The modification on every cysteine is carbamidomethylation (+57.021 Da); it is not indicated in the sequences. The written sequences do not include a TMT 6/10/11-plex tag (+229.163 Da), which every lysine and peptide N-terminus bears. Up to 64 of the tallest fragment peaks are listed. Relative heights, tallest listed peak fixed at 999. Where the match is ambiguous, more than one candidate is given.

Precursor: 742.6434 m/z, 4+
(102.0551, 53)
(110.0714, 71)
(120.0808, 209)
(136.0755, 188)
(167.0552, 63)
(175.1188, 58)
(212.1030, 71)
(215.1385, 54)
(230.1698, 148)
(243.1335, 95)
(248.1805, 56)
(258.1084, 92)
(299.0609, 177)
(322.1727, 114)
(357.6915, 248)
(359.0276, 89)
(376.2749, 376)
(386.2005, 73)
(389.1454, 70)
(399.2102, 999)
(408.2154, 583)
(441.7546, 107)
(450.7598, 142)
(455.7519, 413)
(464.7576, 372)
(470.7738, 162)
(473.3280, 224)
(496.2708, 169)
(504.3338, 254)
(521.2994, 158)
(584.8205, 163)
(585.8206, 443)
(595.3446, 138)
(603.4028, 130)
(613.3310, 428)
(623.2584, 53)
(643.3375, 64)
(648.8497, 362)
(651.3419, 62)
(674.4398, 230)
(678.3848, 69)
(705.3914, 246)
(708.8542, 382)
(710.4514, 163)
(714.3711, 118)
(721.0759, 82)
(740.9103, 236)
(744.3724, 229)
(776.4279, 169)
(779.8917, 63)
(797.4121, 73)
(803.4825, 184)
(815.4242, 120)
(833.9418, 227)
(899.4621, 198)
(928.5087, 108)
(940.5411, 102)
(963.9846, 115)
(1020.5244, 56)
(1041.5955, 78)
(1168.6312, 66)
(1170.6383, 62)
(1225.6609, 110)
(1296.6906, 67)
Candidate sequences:
#1 EHFATLLEMDAALAGPMHEAVQK, near certain, 99%
Monoisotopic mass: 2966.5400 Da; Precursor error: +1.5 ppm; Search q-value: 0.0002; Source protein: HIT family protein (DQK91_03775, A0A6P1ZLZ5); Organism: Oceanidesulfovibrio marinus; Measured neutral mass: 2966.544 Da
What each peak is: 102.0551 -> E immonium, 110.0714 -> H immonium, 120.0808 -> F immonium, 215.1385 -> int(TL), 230.1698 -> intact tag, 243.1335 -> int(LE), 258.1084 -> int(DAA), 322.1727 -> b3²⁺, 357.6915 -> b4²⁺, 376.2749 -> y1, 389.1454 -> int(MDAA), 399.2102 -> b5-H2O²⁺, 408.2154 -> b5²⁺, 455.7519 -> b6-H2O²⁺, 464.7576 -> b6²⁺, 470.7738 -> y6²⁺, 496.2708 -> b2, 504.3338 -> y2, 521.2994 -> b7²⁺, 584.8205 -> y8²⁺, 585.8206 -> b8²⁺, 603.4028 -> y3, 613.3310 -> y9²⁺, 643.3375 -> b3, 648.8497 -> y10²⁺, 651.3419 -> b9²⁺, 674.4398 -> y4, 705.3914 -> y11²⁺, 708.8542 -> b10²⁺, 714.3711 -> b4, 740.9103 -> y12²⁺, 744.3724 -> b11²⁺, 776.4279 -> y13²⁺, 779.8917 -> b12²⁺, 797.4121 -> b5-H2O, 803.4825 -> y5, 815.4242 -> b5, 833.9418 -> y14²⁺, 899.4621 -> y15²⁺, 928.5087 -> b6, 940.5411 -> y6, 963.9846 -> y16²⁺, 1020.5244 -> y17²⁺, 1041.5955 -> b7, 1168.6312 -> y8, 1170.6383 -> b8, 1225.6609 -> y9, 1296.6906 -> y10

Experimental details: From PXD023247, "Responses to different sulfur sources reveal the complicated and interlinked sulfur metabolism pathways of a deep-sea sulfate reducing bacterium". The specimen is from Oceanidesulfovibrio marinus. Conditions of this sample: run type: fraction series; strain: CS1; material: cells. The protease here was trypsin. Run on Q Exactive Plus, fragmented with HCD.